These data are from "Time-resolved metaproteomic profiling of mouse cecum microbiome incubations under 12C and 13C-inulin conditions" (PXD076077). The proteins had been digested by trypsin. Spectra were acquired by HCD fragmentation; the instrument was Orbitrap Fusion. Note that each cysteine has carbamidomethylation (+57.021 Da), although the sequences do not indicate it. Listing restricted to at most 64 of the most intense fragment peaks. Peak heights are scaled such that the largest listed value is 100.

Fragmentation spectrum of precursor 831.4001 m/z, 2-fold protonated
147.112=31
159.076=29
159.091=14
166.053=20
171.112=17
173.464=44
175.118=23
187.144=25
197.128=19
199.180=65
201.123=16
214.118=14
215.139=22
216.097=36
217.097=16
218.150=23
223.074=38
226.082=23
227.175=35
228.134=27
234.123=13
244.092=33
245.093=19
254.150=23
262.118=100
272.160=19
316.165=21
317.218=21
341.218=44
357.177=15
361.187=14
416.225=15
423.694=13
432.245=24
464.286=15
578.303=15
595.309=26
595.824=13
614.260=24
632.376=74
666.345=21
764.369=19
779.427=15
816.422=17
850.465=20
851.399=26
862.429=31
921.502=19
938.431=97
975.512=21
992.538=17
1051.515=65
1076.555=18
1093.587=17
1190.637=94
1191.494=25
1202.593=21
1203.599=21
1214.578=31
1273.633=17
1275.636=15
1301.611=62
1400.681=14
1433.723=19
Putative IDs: {"FNVSYLSSGEFQAGR": "almost certain, 99%"}
PTMs: none; Precursor mass error: +0.7 ppm; Observed mass: 1660.786 Da; Residues whose order the peaks leave open: F1-N2, G9-E10, F11-G14
Ions assigned:
175.118 → y1
234.123 → a2
245.093 → b2-NH3
262.118 → b2
361.187 → b3
578.303 → y5
764.369 → y7
851.399 → y8
938.431 → y9
1051.515 → y10
1214.578 → y11
1301.611 → y12
1400.681 → y13